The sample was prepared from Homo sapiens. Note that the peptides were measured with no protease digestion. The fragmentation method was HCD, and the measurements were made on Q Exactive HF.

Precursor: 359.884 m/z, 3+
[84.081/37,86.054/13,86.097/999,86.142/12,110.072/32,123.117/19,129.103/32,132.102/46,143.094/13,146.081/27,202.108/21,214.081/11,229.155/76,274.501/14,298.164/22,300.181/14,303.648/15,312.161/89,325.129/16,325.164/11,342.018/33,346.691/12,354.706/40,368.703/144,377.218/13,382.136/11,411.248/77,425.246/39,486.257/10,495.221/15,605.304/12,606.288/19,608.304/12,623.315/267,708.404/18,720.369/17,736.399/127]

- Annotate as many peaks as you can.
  {"132.102": "y1", "229.155": "y2", "486.257": "b4", "623.315": "b5", "312.161": "b5++", "736.399": "b6", "368.703": "b6++", "425.246": "b7++", "605.304": "b5-H2O", "606.288": "b5-NH3", "303.648": "b5-NH3++", "708.404": "a6", "382.136": "internal DEH", "495.221": "internal LDEH", "84.081": "K-NH3 immonium", "86.097": "L/I immonium", "110.072": "H immonium"}

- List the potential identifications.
  KLDEHIIPL (secure)

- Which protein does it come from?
  Tubulin polyglutamylase complex subunit 2 (TPGS2, Q68CL5), residues 82 to 90.